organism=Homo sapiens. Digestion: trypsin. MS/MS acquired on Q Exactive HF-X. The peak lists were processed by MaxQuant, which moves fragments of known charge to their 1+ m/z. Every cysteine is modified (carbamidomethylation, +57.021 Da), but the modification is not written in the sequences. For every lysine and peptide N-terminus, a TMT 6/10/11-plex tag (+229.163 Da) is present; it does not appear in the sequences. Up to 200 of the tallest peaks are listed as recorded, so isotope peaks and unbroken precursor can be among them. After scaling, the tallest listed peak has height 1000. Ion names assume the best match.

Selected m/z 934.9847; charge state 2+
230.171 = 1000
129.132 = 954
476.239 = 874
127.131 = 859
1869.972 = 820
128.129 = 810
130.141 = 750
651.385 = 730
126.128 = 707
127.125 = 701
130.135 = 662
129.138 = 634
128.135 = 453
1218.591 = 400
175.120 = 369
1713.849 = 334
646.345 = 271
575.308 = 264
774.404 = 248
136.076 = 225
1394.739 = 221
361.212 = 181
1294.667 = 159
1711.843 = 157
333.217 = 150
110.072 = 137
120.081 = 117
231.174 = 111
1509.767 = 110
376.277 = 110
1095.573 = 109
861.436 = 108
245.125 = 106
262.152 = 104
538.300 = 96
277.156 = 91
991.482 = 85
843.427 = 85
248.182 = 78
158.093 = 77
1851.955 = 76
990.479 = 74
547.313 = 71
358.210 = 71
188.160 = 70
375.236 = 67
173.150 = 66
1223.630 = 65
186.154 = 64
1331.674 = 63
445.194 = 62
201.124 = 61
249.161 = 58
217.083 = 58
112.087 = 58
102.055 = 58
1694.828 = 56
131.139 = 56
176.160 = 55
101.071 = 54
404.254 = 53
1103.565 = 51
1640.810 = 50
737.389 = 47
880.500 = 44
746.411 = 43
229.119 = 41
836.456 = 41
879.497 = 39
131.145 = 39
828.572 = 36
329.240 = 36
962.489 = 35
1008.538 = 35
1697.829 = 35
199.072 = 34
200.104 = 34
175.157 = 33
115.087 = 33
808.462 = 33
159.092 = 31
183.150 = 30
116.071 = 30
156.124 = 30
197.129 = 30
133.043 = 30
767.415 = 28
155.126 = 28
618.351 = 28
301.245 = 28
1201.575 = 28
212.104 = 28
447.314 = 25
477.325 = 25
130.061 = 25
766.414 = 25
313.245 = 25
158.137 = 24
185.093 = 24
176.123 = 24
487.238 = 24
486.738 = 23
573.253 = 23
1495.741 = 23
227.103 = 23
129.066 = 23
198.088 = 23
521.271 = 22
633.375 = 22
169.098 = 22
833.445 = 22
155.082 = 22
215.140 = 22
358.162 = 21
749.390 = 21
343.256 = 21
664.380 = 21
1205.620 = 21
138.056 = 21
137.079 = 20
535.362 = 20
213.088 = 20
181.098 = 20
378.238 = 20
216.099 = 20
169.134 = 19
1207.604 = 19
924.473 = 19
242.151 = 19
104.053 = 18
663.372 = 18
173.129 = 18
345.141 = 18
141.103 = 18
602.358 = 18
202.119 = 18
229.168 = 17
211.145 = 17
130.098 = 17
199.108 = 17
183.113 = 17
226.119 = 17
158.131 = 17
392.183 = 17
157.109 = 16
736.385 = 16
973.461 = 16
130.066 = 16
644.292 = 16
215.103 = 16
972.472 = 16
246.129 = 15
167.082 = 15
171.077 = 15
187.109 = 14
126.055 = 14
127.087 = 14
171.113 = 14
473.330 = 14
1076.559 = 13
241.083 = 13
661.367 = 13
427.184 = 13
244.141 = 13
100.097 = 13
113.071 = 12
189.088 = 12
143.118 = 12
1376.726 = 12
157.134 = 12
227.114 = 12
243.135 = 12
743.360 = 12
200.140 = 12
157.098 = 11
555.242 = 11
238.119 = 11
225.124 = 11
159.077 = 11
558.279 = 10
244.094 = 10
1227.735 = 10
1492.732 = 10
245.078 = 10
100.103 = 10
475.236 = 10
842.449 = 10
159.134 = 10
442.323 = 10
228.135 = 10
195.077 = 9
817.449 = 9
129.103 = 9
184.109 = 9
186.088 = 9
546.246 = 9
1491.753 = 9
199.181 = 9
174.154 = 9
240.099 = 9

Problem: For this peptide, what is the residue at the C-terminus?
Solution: Arginine (R).

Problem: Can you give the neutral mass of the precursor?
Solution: A neutral mass of 1867.955 Da follows from (m/z − 1.00728) × 2.

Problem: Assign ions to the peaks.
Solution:
- cleaved tag, 230.171
- tag reporter, 129.132
- b2, 476.239
- tag reporter, 127.131
- tag reporter, 128.129
- tag reporter, 130.141
- y5, 651.385
- tag reporter, 126.128
- tag reporter, 127.125
- tag reporter, 130.135
- tag reporter, 129.138
- tag reporter, 128.135
- b9, 1218.591
- y1, 175.120
- b4, 646.345
- b3, 575.308
- b5, 774.404
- immonium Y, 136.076
- b1, 361.212
- y11, 1294.667
- a1, 333.217
- cleaved tag isotope, 231.174
- y9, 1095.573
- b6, 861.436
- y2-NH3, 245.125
- y2, 262.152
- y4, 538.300
- int. IY, 277.156
- b7 isotope, 991.482
- b6-H2O, 843.427
- y1-NH3, 158.093
- b7, 990.479
- a3, 547.313
- y3-NH3, 358.210
- y3, 375.236
- y10, 1223.630
- b10, 1331.674
- int. SELD, 445.194
- int. LS, 201.124
- int. IY-CO, 249.161
- int. SE, 217.083
- immonium R-NH3, 112.087
- immonium E, 102.055
- tag reporter, 131.139
- immonium Q, 101.071
- b8, 1103.565
- a5, 746.411
- int. LD, 229.119
- y7, 879.497
- tag reporter, 131.145
- a7, 962.489
- y8, 1008.538
- int. SE-H2O, 199.072
- int. AQ, 200.104
- a4, 618.351
- b9-NH3, 1201.575
- y6, 766.414
- y1 isotope, 176.123
- int. QS-H2O, 198.088
- y4-NH3, 521.271
- y5-H2O, 633.375
- a6, 833.445
- int. EL-CO, 215.140
- int. ELD, 358.162
- y6-NH3, 749.390
- y10-H2O, 1205.620
- immonium Y isotope, 137.079
- int. QS, 216.099
- immonium M, 104.053
- int. LS-CO, 173.129
- int. QSE, 345.141
- int. LS-H2O, 183.113
- int. DIY, 392.183
- y1-H2O, 157.109
- b7-NH3, 973.461
- int. DV, 215.103
- b7-H2O, 972.472
- y2-NH3 isotope, 246.129
- int. DV-CO, 187.109
- int. VA, 171.113
- y2-H2O, 244.141
- int. SE-CO, 189.088
- int. VA-CO, 143.118
- int. EL, 243.135
- int. EL-H2O, 225.124

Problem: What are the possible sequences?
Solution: MDVAQSELDIYLSR (0.99)

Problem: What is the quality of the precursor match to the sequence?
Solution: Taking 934.9849 as the calculated m/z, the error equals -0.2 ppm.

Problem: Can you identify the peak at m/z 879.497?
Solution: The annotation at m/z 879.497 is y7, which stands for the last 7 residues (LDIYLSR), charge 1+.

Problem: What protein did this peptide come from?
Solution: Structural maintenance of chromosomes protein 4 (SMC4, Q9NTJ3), residues 499 to 512.